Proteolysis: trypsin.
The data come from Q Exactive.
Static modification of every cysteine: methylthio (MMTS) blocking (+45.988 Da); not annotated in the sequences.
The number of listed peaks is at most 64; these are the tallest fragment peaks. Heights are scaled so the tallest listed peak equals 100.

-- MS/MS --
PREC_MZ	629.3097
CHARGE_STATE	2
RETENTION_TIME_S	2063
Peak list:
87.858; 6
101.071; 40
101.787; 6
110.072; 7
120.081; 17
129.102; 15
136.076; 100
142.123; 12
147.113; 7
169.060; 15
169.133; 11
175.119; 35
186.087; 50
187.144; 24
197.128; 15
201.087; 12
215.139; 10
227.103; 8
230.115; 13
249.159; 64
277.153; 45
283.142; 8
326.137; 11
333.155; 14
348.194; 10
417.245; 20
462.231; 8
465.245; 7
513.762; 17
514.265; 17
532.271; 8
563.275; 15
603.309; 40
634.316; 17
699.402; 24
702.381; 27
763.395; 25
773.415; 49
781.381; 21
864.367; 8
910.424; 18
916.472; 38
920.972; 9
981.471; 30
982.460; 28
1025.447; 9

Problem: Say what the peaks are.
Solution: 175.119 -> y1 +R, 462.231 -> y4 +GTE, 563.275 -> y5 +T, 634.316 -> y6 +A, 781.381 -> y7 +F, 910.424 -> y8 +E, 981.471 -> y9 +A, 277.153 -> b2 +YL, 348.194 -> b3 +A, 249.159 -> a2, 230.115 -> int(ATG), 120.081 -> F immonium, 136.076 -> Y immonium

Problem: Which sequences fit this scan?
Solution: YLAEFATGTER
Conf.: 0.99

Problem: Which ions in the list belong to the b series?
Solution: b2 and b3.

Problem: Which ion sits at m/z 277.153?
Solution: Peak m/z 277.153 -> b2: the first 2 residues (YL), charge 1+.